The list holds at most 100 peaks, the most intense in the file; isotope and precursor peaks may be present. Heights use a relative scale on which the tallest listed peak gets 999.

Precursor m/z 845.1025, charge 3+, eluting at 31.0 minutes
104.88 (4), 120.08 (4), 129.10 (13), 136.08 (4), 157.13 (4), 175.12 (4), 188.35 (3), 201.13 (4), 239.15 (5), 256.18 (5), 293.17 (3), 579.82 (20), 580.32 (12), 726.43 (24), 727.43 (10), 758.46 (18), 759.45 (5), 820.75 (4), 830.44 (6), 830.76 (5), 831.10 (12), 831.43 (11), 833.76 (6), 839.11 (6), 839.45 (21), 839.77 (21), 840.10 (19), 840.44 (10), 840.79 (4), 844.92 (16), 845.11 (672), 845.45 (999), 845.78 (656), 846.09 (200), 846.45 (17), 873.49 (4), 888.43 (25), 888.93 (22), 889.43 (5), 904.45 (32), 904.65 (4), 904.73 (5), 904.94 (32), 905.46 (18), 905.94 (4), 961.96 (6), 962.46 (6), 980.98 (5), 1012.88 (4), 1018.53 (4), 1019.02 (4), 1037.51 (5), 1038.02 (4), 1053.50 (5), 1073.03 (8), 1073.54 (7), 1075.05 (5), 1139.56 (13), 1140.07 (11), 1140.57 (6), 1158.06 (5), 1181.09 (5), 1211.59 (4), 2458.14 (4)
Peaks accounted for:
imm(F): 120.08
y1: 175.12
b2-NH3: 239.15
b2: 256.18
y10^2: 579.82
y10^2+i: 580.32
b6: 726.43
b6+i: 727.43
y7: 758.46
parent-H2O^3: 839.11
b7-H2O: 839.45
parent^3: 845.11
parent^3+i: 845.45
parent^3+2i: 845.78
y8: 873.49
b15^2: 888.43
b15^2+i: 888.93
b15^2+2i: 889.43
y16^2: 904.45
y17^2: 961.96
y17^2+i: 962.46
b17^2: 980.98
b18^2: 1037.51
b18^2+i: 1038.02
b19^2: 1073.03
b19^2+i: 1073.54
y19^2: 1075.05
y20^2: 1139.56
y20^2+i: 1140.07
y20^2+2i: 1140.57
Assignment: VRELIDMGAQFDREN[Deamidated]GQLALTR [99%]
PTMs: deamidation on N15 | Monoisotopic mass: 2532.2755 Da | Precursor error: +4.0 ppm | Bond coverage: 11 of 21 | Protein: L-aspartate oxidase (SAMN02745219_01075, A0A1M6DZP8) | Precursor neutral mass: 2532.286 Da | Order taken from the database: V1-R2, M7-D12, R13-E14, G16-Q17, L20-T21

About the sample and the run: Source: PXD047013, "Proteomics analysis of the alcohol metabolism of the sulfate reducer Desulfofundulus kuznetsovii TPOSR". Taxonomy: Desulfofundulus sp. TPOSR. Sample conditions: strain: TPOSR (DSM 110707); genome: GCF_011393055.1; material: cells; treatment: methanol (20 mM) as electron donor; time: mid-exponential phase. The proteins had been digested by trypsin. MS instrument: Orbitrap Exploris 480 | fragmentation: HCD.